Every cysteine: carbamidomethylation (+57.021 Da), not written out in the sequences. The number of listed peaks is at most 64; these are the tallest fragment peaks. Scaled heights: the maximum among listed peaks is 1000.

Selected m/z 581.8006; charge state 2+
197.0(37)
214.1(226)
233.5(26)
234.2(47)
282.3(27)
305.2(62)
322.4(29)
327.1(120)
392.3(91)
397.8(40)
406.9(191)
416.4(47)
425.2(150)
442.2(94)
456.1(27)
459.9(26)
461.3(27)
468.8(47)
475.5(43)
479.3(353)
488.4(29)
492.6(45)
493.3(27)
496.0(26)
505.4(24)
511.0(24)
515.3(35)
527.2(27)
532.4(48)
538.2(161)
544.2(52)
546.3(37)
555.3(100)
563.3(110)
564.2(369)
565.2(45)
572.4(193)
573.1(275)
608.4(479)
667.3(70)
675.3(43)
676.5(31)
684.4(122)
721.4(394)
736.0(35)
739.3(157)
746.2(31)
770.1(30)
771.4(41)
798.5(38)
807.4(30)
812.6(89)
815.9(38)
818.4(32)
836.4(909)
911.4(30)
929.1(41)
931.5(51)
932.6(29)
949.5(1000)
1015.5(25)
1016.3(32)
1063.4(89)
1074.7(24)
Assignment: VNIDLESSASK (probable, 95%)
PTMs: none | Monoisotopic mass: 1161.5877 Da | Precursor error: -0.9 ppm | Share of listed intensity explained: 68% | Bond coverage: 9 of 10 | Measured neutral mass: 1161.587 Da
Peak labels: {"b2": 214.1, "y2": 234.2, "y3": 305.2, "b3": 327.1, "y4": 392.3, "b4-NH3": 425.2, "b4": 442.2, "y5-H2O": 461.3, "y5": 479.3, "b5-NH3": 538.2, "b5": 555.3, "parent-H2O²⁺": 573.1, "y6": 608.4, "b6-NH3": 667.3, "b6": 684.4, "y7": 721.4, "b7": 771.4, "y8-H2O": 818.4, "y8": 836.4, "b9-H2O": 911.4, "y9-H2O": 931.5, "y9-H2O isotope": 932.6, "y9": 949.5, "y10": 1063.4}

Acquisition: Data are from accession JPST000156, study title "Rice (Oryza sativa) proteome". The sample is from Oryza sativa. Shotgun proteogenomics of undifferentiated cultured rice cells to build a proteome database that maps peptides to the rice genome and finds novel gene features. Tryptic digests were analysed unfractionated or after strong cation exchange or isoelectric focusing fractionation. Recorded for this sample: material: undifferentiated cultured cells; extract: tryptic digest. Proteins were digested with trypsin. The data come from LTQ Orbitrap. Low-resolution MS/MS; allow 0.5 m/z on fragment masses.